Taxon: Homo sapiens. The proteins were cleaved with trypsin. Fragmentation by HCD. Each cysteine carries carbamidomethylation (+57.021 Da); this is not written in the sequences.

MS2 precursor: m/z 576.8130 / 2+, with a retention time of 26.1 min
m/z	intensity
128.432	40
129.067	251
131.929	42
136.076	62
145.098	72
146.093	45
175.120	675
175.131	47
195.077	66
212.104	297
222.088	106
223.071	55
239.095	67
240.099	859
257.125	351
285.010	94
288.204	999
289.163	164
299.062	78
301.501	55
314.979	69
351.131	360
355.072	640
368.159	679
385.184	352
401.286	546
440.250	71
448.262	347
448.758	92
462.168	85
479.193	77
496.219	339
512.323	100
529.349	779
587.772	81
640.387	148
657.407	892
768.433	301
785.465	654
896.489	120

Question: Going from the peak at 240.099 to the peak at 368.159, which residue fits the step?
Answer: The step is 128.060; glutamine (Q) has residue mass 128.059 and matches it.

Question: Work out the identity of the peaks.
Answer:
  288.204 y(2)
  657.407 y(5)
  240.099 b(2)
  529.349 y(4)
  368.159 b(3)
  175.120 y(1)
  785.465 y(6)
  401.286 y(3)
  351.131 b(3)-NH3
  385.184 internal QQQ
  257.125 internal QQ
  496.219 b(4)
  768.433 y(6)-NH3
  212.104 a(2)
  222.088 b(2)-H2O
  512.323 y(4)-NH3
  479.193 b(4)-NH3
  223.071 b(2)-NH3

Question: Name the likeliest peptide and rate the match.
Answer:
* [-17.0265]-QQQQQQILR | very strong, 99%

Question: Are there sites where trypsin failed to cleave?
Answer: None were missed.

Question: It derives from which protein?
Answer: Mediator of RNA polymerase II transcription subunit 12 (MED12, Q93074), residues 2081 to 2089.

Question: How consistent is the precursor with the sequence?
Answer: The m/z should be 576.8096 in theory, so the error is +5.8 ppm.

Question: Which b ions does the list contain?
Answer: b2, b3 and b4.